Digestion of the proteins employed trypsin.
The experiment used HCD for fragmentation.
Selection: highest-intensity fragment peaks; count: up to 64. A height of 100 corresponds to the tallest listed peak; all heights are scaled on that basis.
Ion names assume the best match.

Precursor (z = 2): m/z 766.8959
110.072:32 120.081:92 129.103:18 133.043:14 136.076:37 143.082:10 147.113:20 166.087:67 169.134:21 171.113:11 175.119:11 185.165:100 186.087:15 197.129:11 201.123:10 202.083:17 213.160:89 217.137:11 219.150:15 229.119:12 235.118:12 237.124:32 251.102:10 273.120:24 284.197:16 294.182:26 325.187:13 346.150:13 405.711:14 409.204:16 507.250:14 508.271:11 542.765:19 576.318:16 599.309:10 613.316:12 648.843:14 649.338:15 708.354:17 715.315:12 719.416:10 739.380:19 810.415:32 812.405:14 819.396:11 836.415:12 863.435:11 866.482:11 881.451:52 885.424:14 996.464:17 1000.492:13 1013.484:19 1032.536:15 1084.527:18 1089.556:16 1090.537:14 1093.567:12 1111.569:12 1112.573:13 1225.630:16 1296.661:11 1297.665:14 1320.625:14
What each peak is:
| m/z | ion |
|---|---|
| 166.09 | y1 +F |
| 237.12 | y2 +A |
| 1320.63 | y13 |
| 213.16 | b2 +VL |
| 284.20 | b3 +A |
| 719.42 | b7 |
| 866.48 | b8 +F |
| 1111.57 | b11 +SAS |
| 1225.63 | b12 +N |
| 613.32 | b12(2+) |
| 1296.66 | b13 +A |
| 648.84 | b13(2+) |
| 708.35 | y14-H2O(2+) |
| 1093.57 | b11-H2O |
| 185.17 | a2 |
| 143.08 | AA internal |
| 171.11 | GI internal |
| 186.09 | QG internal |
| 202.08 | SN internal |
| 273.12 | ASN internal |
| 110.07 | immonium H |
| 120.08 | immonium F |
| 1112.57 | b11 isotope |
| 1297.67 | b13 isotope |
Top candidate: VLAQGIHFSASNAAF
Match probability: 99%
Modifications: none
Calculated monoisotopic mass: 1531.7783 Da
Intensity explained: 50%
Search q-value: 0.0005
Specificity: one end was not made by the enzyme